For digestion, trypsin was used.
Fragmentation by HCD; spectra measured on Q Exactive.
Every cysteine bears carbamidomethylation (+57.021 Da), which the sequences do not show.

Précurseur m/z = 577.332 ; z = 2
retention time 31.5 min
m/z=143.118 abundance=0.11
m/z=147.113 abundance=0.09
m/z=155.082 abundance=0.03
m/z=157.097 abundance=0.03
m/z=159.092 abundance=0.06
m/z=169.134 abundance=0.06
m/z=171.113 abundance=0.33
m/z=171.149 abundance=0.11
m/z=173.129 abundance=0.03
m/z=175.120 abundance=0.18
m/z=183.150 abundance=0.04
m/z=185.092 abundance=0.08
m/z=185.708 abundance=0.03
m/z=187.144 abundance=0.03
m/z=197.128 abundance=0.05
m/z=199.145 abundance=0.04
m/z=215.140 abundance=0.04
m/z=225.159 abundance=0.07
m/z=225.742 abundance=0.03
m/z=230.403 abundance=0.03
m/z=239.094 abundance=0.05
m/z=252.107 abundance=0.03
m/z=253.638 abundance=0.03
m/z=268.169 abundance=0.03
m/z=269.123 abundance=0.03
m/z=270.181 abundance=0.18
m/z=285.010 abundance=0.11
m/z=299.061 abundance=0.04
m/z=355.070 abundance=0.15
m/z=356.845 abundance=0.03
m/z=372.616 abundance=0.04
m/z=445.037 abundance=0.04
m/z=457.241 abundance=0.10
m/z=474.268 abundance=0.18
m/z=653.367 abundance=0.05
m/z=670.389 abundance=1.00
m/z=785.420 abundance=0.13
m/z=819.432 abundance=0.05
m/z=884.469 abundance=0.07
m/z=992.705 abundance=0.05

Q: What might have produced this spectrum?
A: VAVVDPVPTTR (confident)

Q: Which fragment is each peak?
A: 670.389 is y6, 171.113 is b2, 175.120 is y1, 474.268 is y4, 270.181 is b3, 785.420 is y7, 171.149 is int. VV-CO, 143.118 is a2, 457.241 is y4-NH3, 169.134 is int. PV-CO, 653.367 is y6-NH3, 197.128 is int. PV, 199.145 is int. VV

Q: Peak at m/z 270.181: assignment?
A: m/z: 270.181 | Ion: b3 | Description: the first 3 residues (VAV), charge 1+

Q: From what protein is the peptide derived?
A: eIF-2-alpha kinase activator GCN1 (MMYC01_202657, A0A175WD14), residues 1643 to 1653.